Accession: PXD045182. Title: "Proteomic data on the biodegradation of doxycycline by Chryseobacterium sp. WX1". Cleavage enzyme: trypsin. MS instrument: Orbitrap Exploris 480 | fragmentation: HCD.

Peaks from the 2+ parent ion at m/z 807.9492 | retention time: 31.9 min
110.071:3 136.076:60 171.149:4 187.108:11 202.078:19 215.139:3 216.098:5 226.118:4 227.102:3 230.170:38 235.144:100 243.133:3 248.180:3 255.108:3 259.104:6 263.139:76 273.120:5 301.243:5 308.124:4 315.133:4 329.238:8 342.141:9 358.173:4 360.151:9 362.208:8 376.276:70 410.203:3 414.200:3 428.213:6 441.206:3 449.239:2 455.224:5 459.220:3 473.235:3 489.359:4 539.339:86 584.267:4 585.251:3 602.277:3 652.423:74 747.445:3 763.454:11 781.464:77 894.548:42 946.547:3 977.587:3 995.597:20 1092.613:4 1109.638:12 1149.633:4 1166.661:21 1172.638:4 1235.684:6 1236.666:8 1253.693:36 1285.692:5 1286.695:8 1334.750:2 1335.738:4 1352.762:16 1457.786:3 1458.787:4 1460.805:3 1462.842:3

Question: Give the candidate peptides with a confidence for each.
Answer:
1. YVVSGNTLELYK[TMT6plex] (confidence 0.99)

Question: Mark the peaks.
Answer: y(1) 376.28; y(2) 539.34; y(3) 652.42; y(4) 781.46; y(5) 894.55; y(6) 995.60; y(7) 1109.64; y(8) 1166.66; y(9) 1253.69; y(10) 1352.76; b(2) 263.14; b(3) 362.21; b(4) 449.24; y(4)-H2O 763.45; y(6)-H2O 977.59; y(7)-NH3 1092.61; y(8)-NH3 1149.63; y(9)-H2O 1235.68; y(9)-NH3 1236.67; y(10)-H2O 1334.75; y(10)-NH3 1335.74; a(2) 235.14; int(VS) 187.11; int(TL) 215.14; int(NT) 216.10; int(LE) 243.13; int(GNT-H2O) 255.11; int(SGN) 259.10; int(GNT) 273.12; int(VSGN) 358.17; int(SGNT) 360.15; Imm-Y 136.08; intact tag 230.17

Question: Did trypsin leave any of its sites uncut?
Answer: None were missed.

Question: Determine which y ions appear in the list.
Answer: y1, y2, y3, y4, y5, y6, y7, y8, y9 and y10.

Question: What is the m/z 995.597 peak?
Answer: m/z 995.597, ion y(6), the last 6 residues (TLELYK), charge 1+.